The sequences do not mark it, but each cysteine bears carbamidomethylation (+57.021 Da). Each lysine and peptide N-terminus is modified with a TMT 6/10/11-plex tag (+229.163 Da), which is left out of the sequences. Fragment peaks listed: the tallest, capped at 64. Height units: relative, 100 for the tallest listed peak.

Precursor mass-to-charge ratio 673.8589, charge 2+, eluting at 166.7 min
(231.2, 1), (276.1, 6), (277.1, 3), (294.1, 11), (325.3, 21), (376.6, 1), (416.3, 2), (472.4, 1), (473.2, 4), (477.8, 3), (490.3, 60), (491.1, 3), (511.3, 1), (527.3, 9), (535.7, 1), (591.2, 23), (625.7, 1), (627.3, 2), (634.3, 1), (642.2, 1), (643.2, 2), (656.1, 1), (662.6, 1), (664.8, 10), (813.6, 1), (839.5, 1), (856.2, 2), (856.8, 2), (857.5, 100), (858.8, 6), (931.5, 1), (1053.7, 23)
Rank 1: WGPTWPVQF
Assignment confidence: very high, 99%
Mods: only the fixed ones | Molecular formula: C65[13C]4H92N13[15N]O14 | Calculated monoisotopic mass: 1345.7022 Da | Explained intensity: 70% | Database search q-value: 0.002 | Protein match: Tyrosine-protein kinase ephrin type A/B receptor-like domain-containing protein (PAPYR_9909, A0ABQ8UAX9) | Position in protein: 190-198 | Observed mass: 1345.703 Da | Specificity: one end was not made by the enzyme
Interpreted peaks:
y2	294.1
y4	490.3
b1	416.3
b5	857.5
b7	1053.7
y2-H2O	276.1
prec-H2O++	664.8
y4 M+1	491.1

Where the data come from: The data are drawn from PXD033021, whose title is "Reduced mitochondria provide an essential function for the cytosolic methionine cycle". Sample: Paratrimastix pyriformis. Conditions of this sample: material: cells; tmt channels: differential centrifugation subcellular fractions (LOPIT). Protein cleavage by trypsin. Fragment spectra were generated by CID and measured on Orbitrap Fusion. Fragments were measured at unit resolution, so match them within 0.5 m/z.